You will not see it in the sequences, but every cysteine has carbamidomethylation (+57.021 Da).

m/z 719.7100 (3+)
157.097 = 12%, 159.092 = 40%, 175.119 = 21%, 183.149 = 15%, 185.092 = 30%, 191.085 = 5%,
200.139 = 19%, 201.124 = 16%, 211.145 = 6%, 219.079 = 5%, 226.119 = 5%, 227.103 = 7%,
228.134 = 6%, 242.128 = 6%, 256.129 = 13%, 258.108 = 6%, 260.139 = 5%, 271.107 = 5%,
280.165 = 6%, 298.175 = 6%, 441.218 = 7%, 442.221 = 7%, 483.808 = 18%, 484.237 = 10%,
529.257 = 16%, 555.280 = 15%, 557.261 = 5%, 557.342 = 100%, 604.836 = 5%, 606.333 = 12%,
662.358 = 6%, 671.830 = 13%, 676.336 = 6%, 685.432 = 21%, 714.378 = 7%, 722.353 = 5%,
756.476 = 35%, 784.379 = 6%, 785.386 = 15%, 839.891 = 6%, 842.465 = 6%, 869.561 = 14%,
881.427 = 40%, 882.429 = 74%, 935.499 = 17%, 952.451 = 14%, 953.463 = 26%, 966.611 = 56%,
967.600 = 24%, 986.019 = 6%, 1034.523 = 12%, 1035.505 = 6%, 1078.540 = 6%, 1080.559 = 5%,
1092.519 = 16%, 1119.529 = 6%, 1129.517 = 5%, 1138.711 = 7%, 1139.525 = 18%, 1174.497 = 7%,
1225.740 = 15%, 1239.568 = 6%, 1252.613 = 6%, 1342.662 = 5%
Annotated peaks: 159.092 Imm-W, 175.119 y1, 260.139 a2, 483.808 y9^2+, 557.342 y5, 685.432 y6, 756.476 y7, 842.465 y16^2+, 869.561 y8, 935.499 y18^2+, 966.611 y9, 986.019 y19^2+, 1138.711 y11, 1174.497 b11-NH3, 1225.740 y12
Peptide call: WTGETNDKSTAPIAKPLATR (high, 90%)
Mass error: -6.7 ppm
Intensity explained: 39%
Protein's organism: Homo sapiens
Precursor neutral mass: 2156.108 Da
Residues whose order the peaks leave open: G3-E4, T5-K8, T10-A11, P16-T19

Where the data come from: The sample was sourced from Homo sapiens. Sample conditions: material: cultured cells; fraction: HILIC fraction 14. The digestion used trypsin. Spectra were acquired by HCD fragmentation.